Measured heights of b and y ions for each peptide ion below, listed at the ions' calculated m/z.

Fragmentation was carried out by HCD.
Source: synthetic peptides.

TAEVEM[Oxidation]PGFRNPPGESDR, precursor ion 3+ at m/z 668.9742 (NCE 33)
- peak(173.092, 75) "b2"
- peak(175.119, 30) "y1"
- peak(290.146, 1) "y2"
- peak(302.135, 42) "b3"
- peak(330.651, 2) "y6^2+"
- peak(377.178, 12) "y3"
- peak(379.177, 7) "y7^2+"
- peak(401.203, 5) "b4"
- peak(506.221, 1) "y4"
- peak(514.249, 5) "y9^2+"
- peak(530.246, 2) "b5"
- peak(563.242, 4) "y5"
- peak(587.784, 3) "y10^2+"
- peak(616.294, 7) "y11^2+"
- peak(660.295, 14) "y6"
- peak(664.821, 100) "y12^2+"
- peak(738.338, 28) "y13^2+"
- peak(757.348, 24) "y7"
- peak(802.860, 44) "y14^2+"
- peak(831.355, 1) "b8"
- peak(852.394, 33) "y15^2+"
- peak(871.390, 8) "y8"
- peak(916.915, 41) "y16^2+"
- peak(952.434, 6) "y17^2+"
- peak(1248.568, 1) "b11"

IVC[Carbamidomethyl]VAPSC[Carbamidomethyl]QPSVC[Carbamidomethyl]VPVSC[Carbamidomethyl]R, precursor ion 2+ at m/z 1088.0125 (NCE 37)
- peak(175.119, 13) "y1"
- peak(213.160, 28) "b2"
- peak(335.150, 6) "y2"
- peak(373.190, 75) "b3"
- peak(422.182, 15) "y3"
- peak(472.259, 7) "b4"
- peak(521.250, 4) "y4"
- peak(532.255, 1) "y9^2+"
- peak(580.781, 2) "y10^2+"
- peak(618.303, 92) "y5"
- peak(717.371, 15) "y6"
- peak(877.402, 29) "y7"
- peak(887.411, 1) "b8"
- peak(976.470, 8) "y8"
- peak(1063.502, 10) "y9"
- peak(1160.555, 100) "y10"
- peak(1288.614, 11) "y11"
- peak(1448.644, 5) "y12"
- peak(1535.676, 9) "y13"
- peak(1632.729, 70) "y14"
- peak(1703.766, 15) "y15"
- peak(1802.835, 3) "y16"

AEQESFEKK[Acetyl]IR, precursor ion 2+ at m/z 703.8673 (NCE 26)
- peak(175.119, 15) "y1"
- peak(201.087, 17) "b2"
- peak(288.203, 11) "y2"
- peak(329.146, 22) "b3"
- peak(458.188, 13) "b4"
- peak(458.309, 20) "y3"
- peak(475.277, 11) "y7^2+"
- peak(539.798, 11) "y8^2+"
- peak(545.220, 5) "b5"
- peak(586.404, 23) "y4"
- peak(603.828, 100) "y9^2+"
- peak(668.349, 28) "y10^2+"
- peak(692.289, 3) "b6"
- peak(715.446, 29) "y5"
- peak(821.331, 5) "b7"
- peak(862.515, 29) "y6"
- peak(949.547, 58) "y7"
- peak(1078.589, 42) "y8"
- peak(1119.532, 10) "b9"
- peak(1206.648, 17) "y9"
- peak(1232.616, 10) "b10"

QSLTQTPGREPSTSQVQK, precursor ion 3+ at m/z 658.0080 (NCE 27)
- peak(147.113, 2) "y1"
- peak(216.098, 5) "b2"
- peak(275.171, 3) "y2"
- peak(329.182, 3) "b3"
- peak(430.230, 2) "b4"
- peak(437.735, 3) "y8^2+"
- peak(608.818, 3) "y11^2+"
- peak(657.344, 100) "y12^2+"
- peak(707.868, 39) "y13^2+"
- peak(771.897, 19) "y14^2+"
- peak(822.421, 26) "y15^2+"
- peak(874.463, 3) "y8"
- peak(878.963, 16) "y16^2+"
- peak(922.479, 8) "y17^2+"

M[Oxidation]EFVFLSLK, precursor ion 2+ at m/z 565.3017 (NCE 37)
- peak(147.113, 86) "y1"
- peak(260.197, 43) "y2"
- peak(277.085, 63) "b2"
- peak(347.229, 100) "y3"
- peak(424.154, 62) "b3"
- peak(460.313, 57) "y4"
- peak(523.222, 6) "b4"
- peak(607.381, 92) "y5"
- peak(706.450, 61) "y6"
- peak(853.518, 52) "y7"
- peak(982.561, 13) "y8"

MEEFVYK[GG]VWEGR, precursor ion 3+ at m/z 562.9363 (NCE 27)
- peak(175.119, 2) "y1"
- peak(232.140, 20) "y2"
- peak(261.090, 32) "b2"
- peak(274.135, 4) "y4^2+"
- peak(323.669, 4) "y5^2+"
- peak(361.183, 27) "y3"
- peak(390.133, 16) "b3"
- peak(444.738, 15) "y6^2+"
- peak(521.239, 4) "b7^2+"
- peak(526.270, 31) "y7^2+"
- peak(537.201, 13) "b4"
- peak(547.262, 100) "y4"
- peak(575.804, 8) "y8^2+"
- peak(636.270, 15) "b5"
- peak(646.331, 74) "y5"
- peak(649.338, 11) "y9^2+"
- peak(713.859, 16) "y10^2+"
- peak(778.381, 14) "y11^2+"
- peak(799.333, 9) "b6"
- peak(888.469, 18) "y6"
- peak(1041.471, 6) "b7"
- peak(1051.532, 21) "y7"
- peak(1140.539, 3) "b8"
- peak(1150.600, 6) "y8"
- peak(1297.669, 1) "y9"

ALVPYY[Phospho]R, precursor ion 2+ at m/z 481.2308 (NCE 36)
- peak(175.119, 19) "y1"
- peak(185.128, 47) "b2"
- peak(284.197, 1) "b3"
- peak(339.636, 26) "y4^2+"
- peak(418.149, 9) "y2"
- peak(581.212, 20) "y3"
- peak(678.265, 100) "y4"
- peak(777.333, 9) "y5"

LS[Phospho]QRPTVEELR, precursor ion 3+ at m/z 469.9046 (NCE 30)
- peak(175.119, 43) "y1"
- peak(281.090, 6) "b2"
- peak(288.203, 100) "y2"
- peak(382.179, 29) "b6^2+"
- peak(417.246, 39) "y3"
- peak(422.232, 31) "y7^2+"
- peak(500.283, 26) "y8^2+"
- peak(546.288, 81) "y4"
- peak(564.312, 86) "y9^2+"
- peak(645.357, 31) "y5"
- peak(647.811, 40) "y10^2+"
- peak(746.404, 16) "y6"
- peak(843.457, 61) "y7"

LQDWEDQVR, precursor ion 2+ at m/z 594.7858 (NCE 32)
- peak(175.119, 13) "y1"
- peak(242.150, 36) "b2"
- peak(274.187, 5) "y2"
- peak(357.177, 17) "b3"
- peak(402.246, 24) "y3"
- peak(416.701, 2) "y6^2+"
- peak(517.273, 24) "y4"
- peak(538.244, 2) "y8^2+"
- peak(646.315, 28) "y5"
- peak(832.395, 41) "y6"
- peak(947.422, 100) "y7"
- peak(1075.480, 5) "y8"

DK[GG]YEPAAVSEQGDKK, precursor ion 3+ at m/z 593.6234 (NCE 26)
- peak(147.113, 3) "y1"
- peak(275.208, 12) "y2"
- peak(358.172, 17) "b2"
- peak(374.169, 3) "b5^2+"
- peak(390.235, 1) "y3"
- peak(396.198, 8) "y7^2+"
- peak(409.688, 3) "b6^2+"
- peak(445.206, 8) "b7^2+"
- peak(445.733, 10) "y8^2+"
- peak(447.256, 4) "y4"
- peak(481.251, 5) "y9^2+"
- peak(494.740, 2) "b8^2+"
- peak(521.235, 6) "b3"
- peak(538.256, 2) "b9^2+"
- peak(565.296, 49) "y11^2+"
- peak(629.817, 17) "y12^2+"
- peak(650.278, 11) "b4"
- peak(704.357, 7) "y6"
- peak(711.349, 100) "y13^2+"
- peak(791.389, 36) "y7"
- peak(818.368, 11) "b6"
- peak(832.418, 2) "y14^2+"
- peak(889.405, 25) "b7"
- peak(890.458, 15) "y8"
- peak(961.495, 8) "y9"
- peak(988.473, 6) "b8"
- peak(1032.532, 2) "y10"
- peak(1129.585, 6) "y11"
- peak(1204.548, 1) "b10"